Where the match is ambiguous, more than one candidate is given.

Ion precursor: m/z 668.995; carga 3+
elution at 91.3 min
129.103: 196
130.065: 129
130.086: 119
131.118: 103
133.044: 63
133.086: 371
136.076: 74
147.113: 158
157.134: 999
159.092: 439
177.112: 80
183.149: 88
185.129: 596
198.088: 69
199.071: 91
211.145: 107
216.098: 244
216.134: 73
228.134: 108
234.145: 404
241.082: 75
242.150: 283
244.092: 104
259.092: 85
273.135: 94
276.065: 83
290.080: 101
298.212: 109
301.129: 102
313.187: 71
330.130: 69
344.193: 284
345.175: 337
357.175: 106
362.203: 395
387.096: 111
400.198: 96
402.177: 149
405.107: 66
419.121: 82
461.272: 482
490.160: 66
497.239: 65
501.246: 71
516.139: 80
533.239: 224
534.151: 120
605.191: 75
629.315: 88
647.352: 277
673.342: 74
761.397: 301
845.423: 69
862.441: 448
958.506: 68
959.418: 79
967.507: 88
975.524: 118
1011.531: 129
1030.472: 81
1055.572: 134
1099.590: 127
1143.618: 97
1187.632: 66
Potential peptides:
  AIIQDC(+57.02)EEALTNWVQSK, 99%
PTMs: carbamidomethylation on C6
Calculated mass: 2003.9622 Da
Bonds covered: 11 of 16
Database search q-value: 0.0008
Protein's organism: Aspergillus fumigatus
Neutral mass: 2003.963 Da
Marked peaks: a2 = 157.134; b2 = 185.129; y4 = 461.272; y7 = 862.441; imm. W = 159.092; y2 = 234.145; y3 = 362.203; y3-17 = 345.175; y6 = 761.397; y3-18 = 344.193; internal IQ = 242.150; y5 = 647.352; internal TN = 216.098; y1-18 = 129.103; y1 = 147.113; internal TNW = 402.177; internal DC(+57.02)EE = 534.151; y1-17 = 130.086; y8 = 975.524; internal DC(+57.02)E-18 = 387.096; b3 = 298.212; internal VQ = 228.134; internal IQD = 357.175; internal QD = 244.092; internal NW = 301.129; internal C(+57.02)E = 290.080; internal NWV = 400.198; internal NW-28 = 273.135; internal EE = 259.092; internal DC(+57.02) = 276.065; internal C(+57.02)EE = 419.121; b8 = 959.418; internal EE-18 = 241.082; y2-18 = 216.134; internal TNWV = 501.246; internal EEA = 330.130; y7-17 = 845.423; internal TN-18 = 198.088; y8-17 = 958.506; internal DC(+57.02)E = 405.107; internal C(+57.02)EEA = 490.160; imm. C(cam) = 133.044

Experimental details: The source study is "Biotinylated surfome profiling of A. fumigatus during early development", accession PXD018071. Biological source: Aspergillus fumigatus CEA10. Experimental condition: strain: CEA10; extract: SDS buffer extract. The protease used was trypsin. Instrument: Q Exactive HF.